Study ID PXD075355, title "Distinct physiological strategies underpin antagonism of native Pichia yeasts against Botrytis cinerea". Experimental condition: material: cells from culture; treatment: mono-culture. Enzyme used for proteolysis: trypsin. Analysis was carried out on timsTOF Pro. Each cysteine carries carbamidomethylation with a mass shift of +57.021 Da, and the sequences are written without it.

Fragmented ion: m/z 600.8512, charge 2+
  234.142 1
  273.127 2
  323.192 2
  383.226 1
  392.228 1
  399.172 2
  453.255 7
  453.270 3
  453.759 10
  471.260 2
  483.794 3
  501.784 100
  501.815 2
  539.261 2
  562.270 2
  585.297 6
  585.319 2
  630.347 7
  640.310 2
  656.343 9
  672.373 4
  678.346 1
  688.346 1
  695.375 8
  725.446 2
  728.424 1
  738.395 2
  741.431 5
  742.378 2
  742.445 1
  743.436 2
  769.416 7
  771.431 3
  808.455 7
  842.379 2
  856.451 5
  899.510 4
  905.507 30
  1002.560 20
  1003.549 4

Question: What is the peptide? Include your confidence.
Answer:
#1 VVPPIYNAISK (almost certain)

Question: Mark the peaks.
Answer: 234.142: y2 | 453.255: y8++ | 471.260: internal PPIY | 501.784: y9++ | 656.343: internal PPIYNA | 672.373: internal PIYNAI | 678.346: y6-NH3 | 695.375: y6 | 808.455: y7 | 905.507: y8 | 1002.560: y9

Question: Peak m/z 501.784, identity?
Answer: The peak at m/z 501.784 is y9++: the last 9 residues (PPIYNAISK), charge 2+.

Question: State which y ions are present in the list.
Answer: y2, y6, y7, y8 and y9.

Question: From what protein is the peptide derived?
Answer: Aspartate protease (DAPK24_055610, A0AAV5RBY3, Pichia kluyveri), residues 216 to 226.

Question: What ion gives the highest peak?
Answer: The ion observed at m/z 501.784 is y9++. It represents the last 9 residues (PPIYNAISK), charge 2+.